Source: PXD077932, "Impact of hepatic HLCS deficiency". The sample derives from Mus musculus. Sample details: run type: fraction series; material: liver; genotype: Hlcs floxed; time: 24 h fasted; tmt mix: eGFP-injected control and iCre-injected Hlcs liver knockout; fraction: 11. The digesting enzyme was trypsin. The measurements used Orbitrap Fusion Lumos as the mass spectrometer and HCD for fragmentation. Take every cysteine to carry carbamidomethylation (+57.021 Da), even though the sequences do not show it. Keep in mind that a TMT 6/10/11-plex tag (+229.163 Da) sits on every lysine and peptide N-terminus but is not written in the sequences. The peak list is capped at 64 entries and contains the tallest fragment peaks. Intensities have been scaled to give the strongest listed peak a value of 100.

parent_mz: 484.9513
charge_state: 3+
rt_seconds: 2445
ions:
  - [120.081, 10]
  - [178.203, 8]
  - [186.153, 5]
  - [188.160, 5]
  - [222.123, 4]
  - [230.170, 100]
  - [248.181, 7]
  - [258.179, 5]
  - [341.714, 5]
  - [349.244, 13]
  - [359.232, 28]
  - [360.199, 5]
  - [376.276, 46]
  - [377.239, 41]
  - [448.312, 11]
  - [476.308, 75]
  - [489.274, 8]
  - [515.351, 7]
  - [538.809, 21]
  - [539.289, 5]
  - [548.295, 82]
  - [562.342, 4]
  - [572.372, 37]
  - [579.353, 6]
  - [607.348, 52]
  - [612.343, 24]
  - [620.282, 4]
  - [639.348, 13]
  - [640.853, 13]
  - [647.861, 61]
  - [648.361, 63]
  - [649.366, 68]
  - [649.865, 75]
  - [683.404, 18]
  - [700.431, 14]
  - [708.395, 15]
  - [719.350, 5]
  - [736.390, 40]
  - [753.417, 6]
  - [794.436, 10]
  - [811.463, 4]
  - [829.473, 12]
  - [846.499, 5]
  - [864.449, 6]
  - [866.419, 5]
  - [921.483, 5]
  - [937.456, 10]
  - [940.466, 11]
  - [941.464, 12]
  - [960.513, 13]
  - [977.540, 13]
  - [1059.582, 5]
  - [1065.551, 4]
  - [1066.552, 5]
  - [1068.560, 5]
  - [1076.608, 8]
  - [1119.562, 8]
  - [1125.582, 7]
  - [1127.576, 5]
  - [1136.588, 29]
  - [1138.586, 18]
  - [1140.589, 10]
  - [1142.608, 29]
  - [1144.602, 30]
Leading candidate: FVMEQGRK (firm)
Mass error: -0.3 ppm
From protein: Fructose-1,6-bisphosphatase 1 (Fbp1, Q9QXD6)
Measured neutral mass: 1451.832 Da
Order not fixed by the main ion series: G6-R7
Ions assigned: immonium F 120.08; intact tag 230.17; y2-NH3++ 258.18; a1 349.24; y4++ 359.23; y1 376.28; b1 377.24; a2 448.31; b2 476.31; y6++ 489.27; y2-NH3 515.35; y7++ 538.81; b7++ 539.29; y3-NH3 572.37; a3 579.35; b3 607.35; y4-NH3 700.43; a4 708.40; b4 736.39; y5-NH3 829.47; y5 846.50; b5 864.45; y6-NH3 960.51; y6 977.54; y7 1076.61